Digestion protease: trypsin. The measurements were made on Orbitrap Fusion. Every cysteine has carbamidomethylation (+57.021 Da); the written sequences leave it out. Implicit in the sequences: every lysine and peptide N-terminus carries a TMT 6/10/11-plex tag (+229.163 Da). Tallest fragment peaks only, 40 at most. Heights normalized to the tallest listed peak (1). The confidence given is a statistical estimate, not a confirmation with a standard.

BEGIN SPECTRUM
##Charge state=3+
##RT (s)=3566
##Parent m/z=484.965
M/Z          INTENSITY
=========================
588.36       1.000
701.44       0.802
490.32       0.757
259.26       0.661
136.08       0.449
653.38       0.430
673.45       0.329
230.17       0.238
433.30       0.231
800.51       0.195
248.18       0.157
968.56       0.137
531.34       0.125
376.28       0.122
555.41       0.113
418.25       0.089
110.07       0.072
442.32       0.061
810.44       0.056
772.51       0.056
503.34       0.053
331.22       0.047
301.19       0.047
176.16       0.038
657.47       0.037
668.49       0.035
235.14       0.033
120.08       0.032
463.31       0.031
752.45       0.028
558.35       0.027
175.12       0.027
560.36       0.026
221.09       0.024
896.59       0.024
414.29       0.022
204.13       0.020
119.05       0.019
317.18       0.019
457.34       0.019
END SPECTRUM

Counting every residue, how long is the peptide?
The peptide has 10 residues.

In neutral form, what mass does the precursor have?
Subtract 1.00728 from the m/z and multiply the result by 3: 1451.873 Da.

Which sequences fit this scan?
TSLGLVYGGK
Conf.: confident, 99%

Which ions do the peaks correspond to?
588.36 b4; 701.44 b5; 490.32 y3; 136.08 imm(Y); 653.38 y4; 673.45 a5; 230.17 cleaved tag; 433.30 y2; 800.51 b6; 531.34 b3; 376.28 y1; 418.25 b2; 772.51 a6; 503.34 a3; 331.22 b1; 752.45 y5; 560.36 a4; 221.09 internal YG

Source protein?
D-alanine--D-alanine ligase (ddl, A0A165AYU0), residues 3 to 12 (shared; other genes: 1).